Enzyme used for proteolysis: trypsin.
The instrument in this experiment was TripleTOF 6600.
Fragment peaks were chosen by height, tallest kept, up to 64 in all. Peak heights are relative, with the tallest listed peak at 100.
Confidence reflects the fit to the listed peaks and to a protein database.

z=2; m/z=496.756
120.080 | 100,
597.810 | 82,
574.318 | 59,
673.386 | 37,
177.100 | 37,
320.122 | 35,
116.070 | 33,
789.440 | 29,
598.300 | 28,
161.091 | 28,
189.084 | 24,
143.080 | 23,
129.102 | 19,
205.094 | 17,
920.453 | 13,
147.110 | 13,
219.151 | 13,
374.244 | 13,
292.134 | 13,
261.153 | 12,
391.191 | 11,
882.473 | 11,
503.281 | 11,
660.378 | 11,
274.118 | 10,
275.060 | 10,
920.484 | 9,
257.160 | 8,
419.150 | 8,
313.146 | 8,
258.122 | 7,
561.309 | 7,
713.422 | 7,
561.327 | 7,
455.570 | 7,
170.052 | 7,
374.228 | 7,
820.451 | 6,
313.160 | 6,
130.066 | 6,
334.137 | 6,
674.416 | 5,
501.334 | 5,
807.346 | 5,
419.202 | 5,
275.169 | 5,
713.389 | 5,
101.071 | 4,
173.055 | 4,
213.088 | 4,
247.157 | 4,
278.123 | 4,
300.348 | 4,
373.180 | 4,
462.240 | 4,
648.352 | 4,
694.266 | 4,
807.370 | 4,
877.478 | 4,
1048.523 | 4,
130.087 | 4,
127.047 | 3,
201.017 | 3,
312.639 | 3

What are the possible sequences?
DGFVAELNK (99%)

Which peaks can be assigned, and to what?
147.110,y(1)
261.153,y(2)
374.244,y(3)
503.281,y(4)
574.318,y(5)
673.386,y(6)
820.451,y(7)
877.478,y(8)
173.055,b(2)
320.122,b(3)
419.202,b(4)
129.102,y(1)-H2O
130.087,y(1)-NH3
292.134,a(3)
391.191,a(4)
120.080,imm. F

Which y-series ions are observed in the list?
y1, y2, y3, y4, y5, y6, y7 and y8.

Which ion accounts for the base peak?
The peak at m/z 120.080 is the ion imm. F, which here means the immonium ion of phenylalanine.

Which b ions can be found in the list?
b2, b3 and b4.